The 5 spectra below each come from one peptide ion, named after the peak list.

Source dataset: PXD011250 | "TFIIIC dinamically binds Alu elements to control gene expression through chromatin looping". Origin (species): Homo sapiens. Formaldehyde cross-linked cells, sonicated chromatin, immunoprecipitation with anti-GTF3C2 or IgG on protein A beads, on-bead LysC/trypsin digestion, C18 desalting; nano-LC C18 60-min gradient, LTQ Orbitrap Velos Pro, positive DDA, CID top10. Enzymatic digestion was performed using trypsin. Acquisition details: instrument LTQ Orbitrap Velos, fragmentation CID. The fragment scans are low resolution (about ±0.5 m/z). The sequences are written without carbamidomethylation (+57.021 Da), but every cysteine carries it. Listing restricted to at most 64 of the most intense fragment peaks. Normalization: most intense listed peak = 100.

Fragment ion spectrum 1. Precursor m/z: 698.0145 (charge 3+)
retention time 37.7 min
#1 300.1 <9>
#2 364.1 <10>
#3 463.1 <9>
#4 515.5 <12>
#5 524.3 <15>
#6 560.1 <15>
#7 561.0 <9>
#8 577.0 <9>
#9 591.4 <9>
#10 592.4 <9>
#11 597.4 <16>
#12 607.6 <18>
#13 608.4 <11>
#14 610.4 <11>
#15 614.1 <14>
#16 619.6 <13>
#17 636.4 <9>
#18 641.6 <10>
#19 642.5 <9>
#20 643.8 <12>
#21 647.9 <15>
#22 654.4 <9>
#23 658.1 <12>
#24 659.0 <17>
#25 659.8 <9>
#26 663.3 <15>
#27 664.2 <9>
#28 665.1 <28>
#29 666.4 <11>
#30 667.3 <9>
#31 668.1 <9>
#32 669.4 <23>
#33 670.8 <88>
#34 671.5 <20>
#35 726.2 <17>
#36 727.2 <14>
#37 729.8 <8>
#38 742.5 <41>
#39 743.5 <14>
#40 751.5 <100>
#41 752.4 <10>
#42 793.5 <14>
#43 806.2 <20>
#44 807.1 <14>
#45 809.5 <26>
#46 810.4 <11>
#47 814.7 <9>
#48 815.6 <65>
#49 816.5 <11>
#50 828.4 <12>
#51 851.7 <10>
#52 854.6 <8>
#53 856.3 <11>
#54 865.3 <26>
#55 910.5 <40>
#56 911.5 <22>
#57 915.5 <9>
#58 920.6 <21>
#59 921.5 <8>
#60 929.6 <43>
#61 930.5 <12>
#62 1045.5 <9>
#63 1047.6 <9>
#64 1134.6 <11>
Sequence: SM(ox)EVKPAQASHTNYLLMR
Confidence: secure, 99%
Protein's organism: Homo sapiens
Residues the ladder does not order: S1-M2, P6-A9, N13-R18
Peak annotations:
mz,ion
751.5,y13++
815.6,y14++
929.6,y16++
742.5,y13-H2O++
910.5,y7
809.5,y6
865.3,y15++
911.5,y7 M+1
810.4,y6 M+1
1134.6,y9
364.1,b3
1047.6,y8
1045.5,b10
463.1,b4

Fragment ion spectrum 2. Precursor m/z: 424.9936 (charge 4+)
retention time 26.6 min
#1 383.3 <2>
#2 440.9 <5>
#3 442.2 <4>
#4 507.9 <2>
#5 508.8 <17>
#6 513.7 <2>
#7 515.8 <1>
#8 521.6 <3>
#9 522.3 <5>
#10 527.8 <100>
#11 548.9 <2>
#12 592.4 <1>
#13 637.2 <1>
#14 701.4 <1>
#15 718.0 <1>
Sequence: EQLAAVRLYVELHR
Confidence: probable, 90%
Protein's organism: Homo sapiens
Residues the ladder does not order: E1-A4, A5-R14
Peak annotations:
mz,ion
442.2,b4
513.7,b9-H2O++

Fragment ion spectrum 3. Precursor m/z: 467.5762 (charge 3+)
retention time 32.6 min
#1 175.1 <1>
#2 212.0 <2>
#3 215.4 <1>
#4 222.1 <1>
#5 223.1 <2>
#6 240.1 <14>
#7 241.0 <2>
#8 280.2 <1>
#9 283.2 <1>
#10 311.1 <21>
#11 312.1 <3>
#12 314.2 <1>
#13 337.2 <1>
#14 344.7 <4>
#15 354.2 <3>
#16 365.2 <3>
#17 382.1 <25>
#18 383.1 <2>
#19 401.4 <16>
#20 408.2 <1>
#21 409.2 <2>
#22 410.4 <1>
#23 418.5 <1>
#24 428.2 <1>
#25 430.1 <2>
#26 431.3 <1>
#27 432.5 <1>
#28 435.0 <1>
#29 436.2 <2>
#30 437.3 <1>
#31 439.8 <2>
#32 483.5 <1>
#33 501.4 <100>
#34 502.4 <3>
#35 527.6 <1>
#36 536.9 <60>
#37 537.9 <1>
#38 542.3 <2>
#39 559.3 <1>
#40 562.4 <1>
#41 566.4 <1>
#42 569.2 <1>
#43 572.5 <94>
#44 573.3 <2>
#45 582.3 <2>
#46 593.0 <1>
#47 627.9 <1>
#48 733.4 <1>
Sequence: EQAAAELEEVRR
Confidence: secure, 99%
Protein's organism: Homo sapiens
Residues the ladder does not order: E1-Q2, A5-E6, V10-R12
Peak annotations:
mz,ion
501.4,y8++
572.5,y10++
536.9,y9++
382.1,b4-H2O or y10+++
311.1,b3-H2O or y7+++
401.4,y6++
240.1,b2-H2O
344.7,y5++
430.1,y3

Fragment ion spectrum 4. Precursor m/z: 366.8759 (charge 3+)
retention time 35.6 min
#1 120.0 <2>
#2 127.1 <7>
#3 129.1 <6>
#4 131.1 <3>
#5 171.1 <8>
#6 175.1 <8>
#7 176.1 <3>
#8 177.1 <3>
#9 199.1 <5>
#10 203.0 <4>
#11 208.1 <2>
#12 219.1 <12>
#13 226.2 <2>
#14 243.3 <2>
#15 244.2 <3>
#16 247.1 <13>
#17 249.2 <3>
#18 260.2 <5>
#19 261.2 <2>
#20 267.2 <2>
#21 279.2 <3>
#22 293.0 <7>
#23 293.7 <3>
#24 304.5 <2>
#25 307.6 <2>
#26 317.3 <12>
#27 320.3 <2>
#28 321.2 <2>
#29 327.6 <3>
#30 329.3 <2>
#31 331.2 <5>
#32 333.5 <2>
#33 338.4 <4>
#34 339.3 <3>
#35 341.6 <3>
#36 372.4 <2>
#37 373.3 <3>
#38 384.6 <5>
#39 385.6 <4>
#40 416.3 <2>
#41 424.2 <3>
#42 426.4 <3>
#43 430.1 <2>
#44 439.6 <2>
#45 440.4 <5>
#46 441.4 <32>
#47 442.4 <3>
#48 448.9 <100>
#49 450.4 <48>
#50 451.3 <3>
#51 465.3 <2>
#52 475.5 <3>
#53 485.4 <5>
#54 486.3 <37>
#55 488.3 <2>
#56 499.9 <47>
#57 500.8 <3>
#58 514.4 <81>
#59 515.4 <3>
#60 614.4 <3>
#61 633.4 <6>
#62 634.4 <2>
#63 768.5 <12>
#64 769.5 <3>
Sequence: SDGAAIPRRR
Confidence: probable, 85%
Close rivals: AMKPWIQPK, outside chance, 10%
More than one sequence is compatible with the scan.
Protein's organism: Homo sapiens
Residues the ladder does not order: S1-D2, A4-R9
Peak annotations under the best match:
mz,ion
448.9,y8++
768.5,y6 or b8
175.1,y1
260.2,b3
203.0,b2

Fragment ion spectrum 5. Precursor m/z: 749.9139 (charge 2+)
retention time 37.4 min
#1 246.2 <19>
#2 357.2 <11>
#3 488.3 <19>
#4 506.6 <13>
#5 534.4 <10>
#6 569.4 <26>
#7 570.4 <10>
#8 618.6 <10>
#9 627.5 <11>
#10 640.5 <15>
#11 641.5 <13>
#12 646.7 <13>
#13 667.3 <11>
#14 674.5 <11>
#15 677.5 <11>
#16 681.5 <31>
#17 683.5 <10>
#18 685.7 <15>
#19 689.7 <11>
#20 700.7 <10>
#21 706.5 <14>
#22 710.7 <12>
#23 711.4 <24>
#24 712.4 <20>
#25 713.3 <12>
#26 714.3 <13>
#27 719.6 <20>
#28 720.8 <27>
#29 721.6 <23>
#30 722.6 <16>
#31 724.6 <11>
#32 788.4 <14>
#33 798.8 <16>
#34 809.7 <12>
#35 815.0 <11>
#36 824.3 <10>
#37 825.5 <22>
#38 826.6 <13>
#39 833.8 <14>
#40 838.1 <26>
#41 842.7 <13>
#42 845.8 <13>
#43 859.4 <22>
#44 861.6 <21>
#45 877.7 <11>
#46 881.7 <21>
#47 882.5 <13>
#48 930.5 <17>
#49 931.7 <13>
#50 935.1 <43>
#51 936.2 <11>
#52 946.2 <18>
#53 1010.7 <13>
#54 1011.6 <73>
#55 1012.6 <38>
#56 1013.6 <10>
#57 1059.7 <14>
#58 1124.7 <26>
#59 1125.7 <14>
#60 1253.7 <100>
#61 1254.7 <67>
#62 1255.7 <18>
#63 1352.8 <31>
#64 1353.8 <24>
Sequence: VRALEAANGELEVK
Confidence: secure, 99%
Protein's organism: Homo sapiens
Residues the ladder does not order: V1-E5, G9-E10
Peak annotations:
mz,ion
1253.7,b12
1011.6,b10
1254.7,b12 M+1
1012.6,b10 M+1
1352.8,b13
1124.7,b11
569.4,b5
1353.8,b13 M+1
711.4,b7
825.5,b8
859.4,y8
488.3,y4
246.2,y2
930.5,y9
640.5,b6
788.4,y7
1125.7,b11 M+1
826.6,b8 M+1
627.5,b12++
357.2,y3-H2O
674.5,y6
570.4,b5 M+1